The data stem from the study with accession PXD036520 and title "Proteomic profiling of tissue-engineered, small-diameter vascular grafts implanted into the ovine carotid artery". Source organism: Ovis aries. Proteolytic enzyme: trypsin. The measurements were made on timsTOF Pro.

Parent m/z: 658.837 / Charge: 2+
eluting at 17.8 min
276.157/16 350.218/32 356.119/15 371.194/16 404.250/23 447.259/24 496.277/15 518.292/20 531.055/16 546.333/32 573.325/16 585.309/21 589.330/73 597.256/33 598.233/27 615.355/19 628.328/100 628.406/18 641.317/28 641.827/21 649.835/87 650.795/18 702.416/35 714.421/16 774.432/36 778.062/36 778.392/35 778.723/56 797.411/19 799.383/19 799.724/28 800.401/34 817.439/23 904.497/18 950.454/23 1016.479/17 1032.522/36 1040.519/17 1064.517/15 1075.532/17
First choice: QLEEDIAAK[Carbamyl]EK
ID confidence: 85%
Alternative assignments: none found
PTMs: carbamylation on K9; Explained intensity: 37%; Bond coverage: 8 of 10; Protein: Tropomyosin 1 (TPM1, A0AC11BAQ7); Residues whose order the peaks leave open: Q1-L2, E10-K11
Peak annotations: 276.157 (y2) | 447.259 (y3) | 518.292 (y4) | 589.330 (y5) | 702.416 (y6) | 817.439 (y7) | 1075.532 (y9) | 371.194 (b3) | 799.383 (b7) | 800.401 (y7-NH3) | 597.256 (b5-H2O) | 598.233 (b5-NH3) | 649.835 (precursor-H2O++)